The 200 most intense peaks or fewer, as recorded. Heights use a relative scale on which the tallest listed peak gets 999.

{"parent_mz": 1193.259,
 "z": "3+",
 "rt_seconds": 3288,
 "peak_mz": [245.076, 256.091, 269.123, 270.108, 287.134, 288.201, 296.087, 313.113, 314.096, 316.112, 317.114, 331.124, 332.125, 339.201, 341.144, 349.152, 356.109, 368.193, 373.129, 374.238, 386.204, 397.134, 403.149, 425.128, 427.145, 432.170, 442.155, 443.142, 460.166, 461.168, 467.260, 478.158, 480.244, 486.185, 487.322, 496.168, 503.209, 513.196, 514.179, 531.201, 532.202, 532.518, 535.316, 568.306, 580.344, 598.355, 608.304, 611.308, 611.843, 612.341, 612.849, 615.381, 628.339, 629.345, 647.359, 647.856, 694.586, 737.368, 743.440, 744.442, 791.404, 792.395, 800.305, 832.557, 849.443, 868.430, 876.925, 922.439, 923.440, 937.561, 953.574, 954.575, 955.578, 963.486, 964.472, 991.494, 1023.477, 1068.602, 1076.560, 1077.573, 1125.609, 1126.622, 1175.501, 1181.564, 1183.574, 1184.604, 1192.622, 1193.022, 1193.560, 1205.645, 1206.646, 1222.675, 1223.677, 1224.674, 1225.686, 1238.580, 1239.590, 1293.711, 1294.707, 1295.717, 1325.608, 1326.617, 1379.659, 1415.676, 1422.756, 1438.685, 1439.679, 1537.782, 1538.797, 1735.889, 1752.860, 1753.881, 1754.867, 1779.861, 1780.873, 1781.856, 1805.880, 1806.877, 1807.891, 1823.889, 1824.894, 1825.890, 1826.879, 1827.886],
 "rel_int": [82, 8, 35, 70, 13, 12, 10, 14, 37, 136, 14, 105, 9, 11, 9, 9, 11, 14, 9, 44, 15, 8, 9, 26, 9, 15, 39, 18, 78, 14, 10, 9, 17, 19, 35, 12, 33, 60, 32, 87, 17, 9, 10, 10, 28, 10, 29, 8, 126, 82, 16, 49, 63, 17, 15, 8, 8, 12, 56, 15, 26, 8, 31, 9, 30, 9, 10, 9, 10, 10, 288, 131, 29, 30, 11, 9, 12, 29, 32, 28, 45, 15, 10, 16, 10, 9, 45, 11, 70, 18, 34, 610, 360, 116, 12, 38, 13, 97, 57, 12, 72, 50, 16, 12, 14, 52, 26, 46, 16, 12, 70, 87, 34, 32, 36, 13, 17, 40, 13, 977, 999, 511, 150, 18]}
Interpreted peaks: 374.24: y3+ +NLK; 487.32: y4+ +L; 615.38: y5+ +Q; 743.44: y6+ +Q; 953.57: y8+ +PI; 1068.60: y9+ +D; 1222.68: y11+ +PG; 611.84: y11++; 1293.71: y12+ +A; 647.36: y12++; 1422.76: y13+ +E; 1537.78: y14+ +D; 1752.86: y16+ +SQ; 598.36: y5-NH3+; 1205.65: y11-NH3+; 868.43: y16-NH3++; 270.11: int PGD; 313.11: int SQD-H2O; 316.11: int DEA; 331.12: int SQD; 339.20: int PIQ; 341.14: int APGD; 460.17: int SQDE; 467.26: int PIQQ; 480.24: int PGDPI; 580.34: int PIQQL; 608.30: int PGDPIQ; 317.11: int DEA iso1; 332.13: int SQD iso1; 461.17: int SQDE iso1; 612.34: y11++ iso1; 647.86: y12++ iso1; 744.44: y6+ iso1; 954.58: y8+ iso1; 955.58: y8+ iso2; 1223.68: y11+ iso1; 1224.67: y11+ iso2; 1225.69: y11+ iso3; 1294.71: y12+ iso1; 1295.72: y12+ iso2; 1538.80: y14+ iso1
Assignment: [+43.0058]-HWVVFKETTLSYYKSQDEAPGDPIQQLNLK
Confidence: probable
Formula: C163H245N41O50
Calculated monoisotopic mass: 3576.7889 Da
Intensity explained: 39%
Organism: Homo sapiens
Order not shown by the fragments: H1-K14, S15-Q16, P20-G21, P23-I24, N28-K30

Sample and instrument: This one is from Homo sapiens. The fragments were produced by HCD.